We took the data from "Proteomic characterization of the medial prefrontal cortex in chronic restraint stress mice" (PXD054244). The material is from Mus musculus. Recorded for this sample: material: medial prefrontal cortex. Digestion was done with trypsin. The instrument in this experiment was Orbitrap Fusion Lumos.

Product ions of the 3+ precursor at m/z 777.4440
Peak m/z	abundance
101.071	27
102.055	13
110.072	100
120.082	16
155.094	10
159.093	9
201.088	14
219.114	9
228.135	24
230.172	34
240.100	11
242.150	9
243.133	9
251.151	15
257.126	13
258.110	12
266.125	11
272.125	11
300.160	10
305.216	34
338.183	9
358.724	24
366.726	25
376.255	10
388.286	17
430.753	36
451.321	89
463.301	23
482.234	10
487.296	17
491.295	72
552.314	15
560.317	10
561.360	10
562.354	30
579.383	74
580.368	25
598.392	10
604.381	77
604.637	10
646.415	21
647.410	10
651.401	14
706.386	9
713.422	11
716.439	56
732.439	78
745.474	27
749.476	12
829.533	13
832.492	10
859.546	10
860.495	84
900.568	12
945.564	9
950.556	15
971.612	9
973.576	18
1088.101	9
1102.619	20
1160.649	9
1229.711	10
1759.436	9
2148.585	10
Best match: [+304.2071]-WIQQIEGAEAALHQK[+304.2071] (confidence 99%)
Molecular formula: C93[13C]14H170N24[15N]4O29 | Calculated monoisotopic mass: 2329.3040 Da | Intensity explained: 66% | Backbone bonds with an ion: 12 of 14 | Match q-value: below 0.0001 | Species: Mus musculus | Observed mass: 2329.310 Da
Fragment ions: 451.321 [y1], 579.383 [y2], 716.439 [y3], 358.724 [y3(2+)], 829.533 [y4], 900.568 [y5], 971.612 [y6], 491.295 [b1], 604.381 [b2], 732.439 [b3], 860.495 [b4], 973.576 [b5], 1102.619 [b6], 562.354 [y2-17], 463.301 [a1], 201.088 [int. AE], 240.100 [int. EGA-18], 242.150 [int. IQ], 243.133 [int. IE], 251.151 [int. LH], 257.126 [int. QQ], 258.110 [int. EGA], 266.125 [int. HQ], 272.125 [int. AEA], 101.071 [imm Q], 102.055 [imm E], 110.072 [imm H], 159.093 [imm W], 305.216 [intact tag]